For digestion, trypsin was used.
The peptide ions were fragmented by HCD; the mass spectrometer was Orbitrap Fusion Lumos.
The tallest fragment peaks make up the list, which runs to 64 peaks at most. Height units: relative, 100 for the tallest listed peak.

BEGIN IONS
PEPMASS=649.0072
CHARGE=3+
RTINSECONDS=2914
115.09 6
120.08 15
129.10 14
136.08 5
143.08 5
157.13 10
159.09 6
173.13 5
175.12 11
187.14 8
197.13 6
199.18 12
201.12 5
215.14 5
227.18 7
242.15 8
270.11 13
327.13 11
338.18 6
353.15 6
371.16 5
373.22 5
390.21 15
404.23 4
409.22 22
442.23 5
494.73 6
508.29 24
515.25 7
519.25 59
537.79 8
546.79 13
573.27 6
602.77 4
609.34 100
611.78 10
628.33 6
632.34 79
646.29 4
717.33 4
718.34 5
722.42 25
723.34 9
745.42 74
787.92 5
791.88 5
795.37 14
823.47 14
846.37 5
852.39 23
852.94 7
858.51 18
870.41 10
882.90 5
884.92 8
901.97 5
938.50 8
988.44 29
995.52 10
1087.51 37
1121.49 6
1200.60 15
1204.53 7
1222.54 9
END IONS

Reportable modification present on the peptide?
Negative.

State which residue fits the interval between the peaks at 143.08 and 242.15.
Difference 99.07, in line with valine (V) (residue mass 99.07).

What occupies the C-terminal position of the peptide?
Arginine [R].

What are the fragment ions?
115.09 (a2), 143.08 (b2), 175.12 (y1), 199.18 (int. IL-28), 227.18 (int. IL), 242.15 (b3), 373.22 (y6^2+), 390.21 (y3), 442.23 (b5), 494.73 (b10^2+), 519.25 (y4), 573.27 (b6), 632.34 (y5), 745.42 (y6), 787.92 (y14^2+), 858.51 (y7), 901.97 (y16^2+), 988.44 (b10), 1087.51 (b11), 1200.60 (b12)

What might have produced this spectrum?
AAVEAMKDGDVILLENTR [confident, 99%]
Likely also present: KQFDEFGPGDTITVAYR [z=3] - 338.18 (y2), 404.23 (b3), 409.22 (y3), 508.29 (y4), 609.34 (y5), 722.42 (y6), 795.37 (b6), 823.47 (y7), 852.39 (b7), 938.50 (y8), 995.52 (y9), 1121.49 (b10), 1222.54 (b11)